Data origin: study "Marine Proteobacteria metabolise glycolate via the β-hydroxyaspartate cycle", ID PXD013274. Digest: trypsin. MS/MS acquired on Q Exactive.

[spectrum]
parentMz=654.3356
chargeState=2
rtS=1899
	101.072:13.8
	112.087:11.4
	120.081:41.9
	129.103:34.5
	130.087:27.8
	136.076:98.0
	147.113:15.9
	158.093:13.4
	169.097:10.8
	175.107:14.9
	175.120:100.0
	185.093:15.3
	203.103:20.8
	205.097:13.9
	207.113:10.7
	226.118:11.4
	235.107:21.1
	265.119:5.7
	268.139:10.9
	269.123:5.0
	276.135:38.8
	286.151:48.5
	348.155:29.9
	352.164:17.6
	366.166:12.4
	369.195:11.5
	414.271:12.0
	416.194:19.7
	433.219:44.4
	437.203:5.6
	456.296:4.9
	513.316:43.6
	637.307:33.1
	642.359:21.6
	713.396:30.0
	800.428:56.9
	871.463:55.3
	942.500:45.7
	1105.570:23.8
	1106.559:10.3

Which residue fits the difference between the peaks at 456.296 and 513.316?
The match is glycine (G): gap 57.020, residue mass 57.021.

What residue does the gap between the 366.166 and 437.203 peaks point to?
Taking the difference yields 71.037, in agreement with alanine (A), residue mass 71.037.

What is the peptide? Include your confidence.
- TTYAASAEGPALR (0.99)

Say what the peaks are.
175.120 y1, 136.076 imm Y, 800.428 y8, 871.463 y9, 942.500 y10, 513.316 y5, 713.396 y7, 348.155 b3-H2O, 1105.570 y11, 642.359 y6, 235.107 internal-YA, 203.103 b2, 185.093 b2-H2O, 175.107 a2, 158.093 y1-NH3, 366.166 b3, 112.087 imm R-NH3, 226.118 internal-GPA, 169.097 internal-PA, 207.113 internal-YA-CO, 265.119 internal-TY, 437.203 b4, 456.296 y4

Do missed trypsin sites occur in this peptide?
No missed cleavages.

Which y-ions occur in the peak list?
y1, y4, y5, y6, y7, y8, y9, y10 and y11.

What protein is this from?
Inositol monophosphatase (Pden_2688, A1B5I1), residues 124 to 136.

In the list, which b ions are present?
b2, b3 and b4.